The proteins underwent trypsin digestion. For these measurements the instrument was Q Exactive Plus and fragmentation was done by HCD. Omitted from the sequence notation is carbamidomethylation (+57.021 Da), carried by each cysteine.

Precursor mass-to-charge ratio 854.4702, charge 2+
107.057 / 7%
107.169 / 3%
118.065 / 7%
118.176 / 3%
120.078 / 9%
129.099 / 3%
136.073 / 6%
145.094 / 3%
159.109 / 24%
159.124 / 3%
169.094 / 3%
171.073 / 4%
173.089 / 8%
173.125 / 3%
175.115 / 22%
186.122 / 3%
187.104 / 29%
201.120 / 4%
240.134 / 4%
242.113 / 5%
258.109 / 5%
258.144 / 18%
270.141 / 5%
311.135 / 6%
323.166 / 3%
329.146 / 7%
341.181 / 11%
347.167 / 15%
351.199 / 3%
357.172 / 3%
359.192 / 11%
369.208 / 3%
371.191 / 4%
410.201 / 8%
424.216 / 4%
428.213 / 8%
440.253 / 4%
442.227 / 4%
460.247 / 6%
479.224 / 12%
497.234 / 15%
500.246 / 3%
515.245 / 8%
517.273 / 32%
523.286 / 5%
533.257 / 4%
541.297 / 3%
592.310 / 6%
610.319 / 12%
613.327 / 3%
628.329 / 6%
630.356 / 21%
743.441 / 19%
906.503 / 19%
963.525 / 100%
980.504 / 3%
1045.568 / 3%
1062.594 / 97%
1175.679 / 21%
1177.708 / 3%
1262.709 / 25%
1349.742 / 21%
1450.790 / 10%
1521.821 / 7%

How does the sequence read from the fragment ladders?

Neutral precursor mass: 1706.926 Da, from m/z 854.4702 at charge 2+.

The y series is read from the C-terminus and starts from water plus a proton (19.018):
y(n) 347.167: +328.149 = a gap, not read here
y(n) 460.247: +113.080 = L/I
y(n) 517.273: +57.026 = G
y(n) 630.356: +113.083 = L/I
y(n) 743.441: +113.085 = L/I
y(n) 906.503: +163.062 = Y
y(n) 963.525: +57.022 = G
y(n) 1062.594: +99.069 = V
y(n) 1175.679: +113.085 = L/I
y(n) 1262.709: +87.030 = S
y(n) 1349.742: +87.033 = S
y(n) 1450.790: +101.048 = T
y(n) 1521.821: +71.031 = A
Last y ion to MH+: 186.11 = a gap, perhaps S + V

With a proton (1.007) as the starting point, the b ladder from the N-terminus reads:
b(n) 258.144: +257.137 = a gap, perhaps E + K, or R + T
b(n) 359.192: +101.048 = T
b(n) 533.257: +174.065 = tentatively S + S

These singly charged ions give only part of the sequence: [186.11 Da]ATSSLVGYLLGL[328.149 Da]. L = Leu or Ile.

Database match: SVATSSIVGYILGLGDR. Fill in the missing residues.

186.11 Da is SV, whose residues add up to 186.100.
328.149 Da is GDR, whose residues add up to 328.150.
Calculated mass 1706.920 Da; observed 1706.926 Da.

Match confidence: 99%
Labelled peaks: y3 = 347.167 | y4 = 460.247 | y5 = 517.273 | y6 = 630.356 | y7 = 743.441 | y8 = 906.503 | y9 = 963.525 | y10 = 1062.594 | y11 = 1175.679 | y12 = 1262.709 | y13 = 1349.742 | y14 = 1450.790 | y15 = 1521.821 | b3 = 258.144 | b4 = 359.192 | b6 = 533.257 | y5-NH3 = 500.246 | y6-NH3 = 613.327 | y10-NH3 = 1045.568 | y10-NH3^2 = 523.286 | b3-H2O = 240.134 | b4-H2O = 341.181 | b5-H2O = 428.213 | b6-H2O = 515.245 | b7-H2O = 628.329